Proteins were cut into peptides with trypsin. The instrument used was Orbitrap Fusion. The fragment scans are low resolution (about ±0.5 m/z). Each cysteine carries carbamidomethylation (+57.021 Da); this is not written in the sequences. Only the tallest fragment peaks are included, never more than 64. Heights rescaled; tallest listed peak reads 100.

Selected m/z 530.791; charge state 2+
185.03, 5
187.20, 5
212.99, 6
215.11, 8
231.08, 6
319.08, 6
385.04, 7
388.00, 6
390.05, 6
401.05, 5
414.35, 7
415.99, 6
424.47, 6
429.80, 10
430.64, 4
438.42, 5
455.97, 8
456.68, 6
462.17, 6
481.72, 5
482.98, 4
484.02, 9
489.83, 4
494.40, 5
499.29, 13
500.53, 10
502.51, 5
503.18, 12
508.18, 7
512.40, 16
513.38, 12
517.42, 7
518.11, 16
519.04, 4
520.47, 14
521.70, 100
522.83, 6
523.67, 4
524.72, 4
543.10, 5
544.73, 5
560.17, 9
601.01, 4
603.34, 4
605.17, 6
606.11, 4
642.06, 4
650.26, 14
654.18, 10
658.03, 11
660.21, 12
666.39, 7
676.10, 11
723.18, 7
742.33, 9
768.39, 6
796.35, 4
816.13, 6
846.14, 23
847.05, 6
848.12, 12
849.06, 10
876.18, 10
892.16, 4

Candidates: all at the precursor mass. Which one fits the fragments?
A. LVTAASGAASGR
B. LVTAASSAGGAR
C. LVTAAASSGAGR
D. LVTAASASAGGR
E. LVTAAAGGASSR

Result: A, LVTAASGAASGR. Ion matches (b and y): 12 for A, 9 for B, 7 for C, 9 for D and 7 for E.

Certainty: high, 99%
Peak assignments:
  521.70 precursor-H2O++
  518.11 y6
  848.12 y10
  676.10 y8
  742.33 b9
  455.97 b5
  385.04 b4
  605.17 y7
  319.08 y3
  212.99 b2
  390.05 y4
  543.10 b6
  185.03 a2
  519.04 y6 isotope